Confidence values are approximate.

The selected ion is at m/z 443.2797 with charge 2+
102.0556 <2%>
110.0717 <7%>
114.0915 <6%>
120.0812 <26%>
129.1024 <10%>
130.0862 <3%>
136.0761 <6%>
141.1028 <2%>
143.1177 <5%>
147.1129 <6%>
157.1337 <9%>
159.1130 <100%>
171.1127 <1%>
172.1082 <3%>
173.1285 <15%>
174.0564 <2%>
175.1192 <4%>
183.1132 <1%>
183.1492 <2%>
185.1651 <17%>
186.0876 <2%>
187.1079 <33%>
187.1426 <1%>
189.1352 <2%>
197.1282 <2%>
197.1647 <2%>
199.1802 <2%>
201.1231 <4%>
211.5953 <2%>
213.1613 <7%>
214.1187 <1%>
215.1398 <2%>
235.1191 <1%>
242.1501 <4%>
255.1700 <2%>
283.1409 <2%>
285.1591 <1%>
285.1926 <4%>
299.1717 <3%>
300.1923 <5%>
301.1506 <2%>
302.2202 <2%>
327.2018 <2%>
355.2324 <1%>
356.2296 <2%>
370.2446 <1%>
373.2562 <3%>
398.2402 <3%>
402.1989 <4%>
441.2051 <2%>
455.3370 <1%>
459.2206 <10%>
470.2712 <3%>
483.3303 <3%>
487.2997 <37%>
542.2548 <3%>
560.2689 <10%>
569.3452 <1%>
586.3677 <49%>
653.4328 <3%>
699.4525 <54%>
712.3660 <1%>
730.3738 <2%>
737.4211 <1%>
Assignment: SVIVNALR[+14.0157] (90%)
Chemical formula: C39H72N12O11; Monoisotopic mass: 884.5444 Da; Intensity explained: 66%; Protein's organism: Bacillus subtilis; Observed mass: 884.545 Da; Order not fixed by the main ion series: S1-V2
Fragment annotation: {"a2": 159.1130, "y6": 699.4525, "y5": 586.3677, "y4": 487.2997, "b2": 187.1079, "VI-CO internal": 185.1651, "VI internal": 213.1613, "b3": 300.1923, "y2-NH3": 285.1926, "y4-NH3": 470.2712, "y3": 373.2562, "y1-NH3": 172.1082, "IVNA internal": 398.2402, "NAL internal": 299.1717, "NA internal": 186.0876, "y1": 189.1352, "y2": 302.2202, "IVN internal": 327.2018, "y3-NH3": 356.2296, "VN internal": 214.1187, "y5-NH3": 569.3452}

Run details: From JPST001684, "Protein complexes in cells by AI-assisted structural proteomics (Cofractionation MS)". The sample was sourced from Bacillus subtilis subsp. subtilis str. 168. Conditions of this sample: strain: 168. Protease: trypsin. Instrument = Q Exactive.